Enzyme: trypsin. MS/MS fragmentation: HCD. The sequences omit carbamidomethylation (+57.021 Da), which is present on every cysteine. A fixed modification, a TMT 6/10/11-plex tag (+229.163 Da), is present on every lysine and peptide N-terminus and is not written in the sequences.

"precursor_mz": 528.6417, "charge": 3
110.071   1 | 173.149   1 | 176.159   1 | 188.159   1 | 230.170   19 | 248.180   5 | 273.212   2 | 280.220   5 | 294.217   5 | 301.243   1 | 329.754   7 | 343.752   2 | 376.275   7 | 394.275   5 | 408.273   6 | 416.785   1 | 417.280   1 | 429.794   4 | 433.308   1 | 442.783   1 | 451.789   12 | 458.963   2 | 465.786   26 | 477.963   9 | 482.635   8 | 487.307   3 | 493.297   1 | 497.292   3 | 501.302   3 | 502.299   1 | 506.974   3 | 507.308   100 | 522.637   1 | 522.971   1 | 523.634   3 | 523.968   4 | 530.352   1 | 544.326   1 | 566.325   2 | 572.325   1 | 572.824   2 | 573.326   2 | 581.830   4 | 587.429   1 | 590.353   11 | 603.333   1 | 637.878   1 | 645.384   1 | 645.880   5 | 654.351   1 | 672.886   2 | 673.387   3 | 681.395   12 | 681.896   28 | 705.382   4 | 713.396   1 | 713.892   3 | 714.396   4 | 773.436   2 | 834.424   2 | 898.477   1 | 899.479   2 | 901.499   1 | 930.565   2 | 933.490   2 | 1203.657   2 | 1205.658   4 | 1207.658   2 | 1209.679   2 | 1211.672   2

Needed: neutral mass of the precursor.
Multiplying (m/z − 1.00728) by 3 gives a neutral mass of 1582.903 Da.

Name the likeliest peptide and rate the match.
KVEDM(ox)MK
ID confidence: 85%
Other possibilities: KVEDMM(ox)K (prob. 10%)

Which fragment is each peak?
507.308 [prec-CH4SO^3], 465.786 [b4^2], 230.170 [tag ion], 590.353 [y3-CH4SO], 376.275 [y1], 408.273 [b3^2], 294.217 [b1^2], 705.382 [y4-CH4SO], 834.424 [y5-CH4SO], 933.490 [y6-CH4SO], 343.752 [b2^2], 930.565 [b4], 587.429 [b1], 654.351 [y3], 522.971 [prec-H2O^3 isotope], 522.637 [prec-H2O^3]

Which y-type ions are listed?
y1 and y3.

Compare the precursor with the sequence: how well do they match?
The theoretical m/z is 528.6417, which gives an error of +0.1 ppm.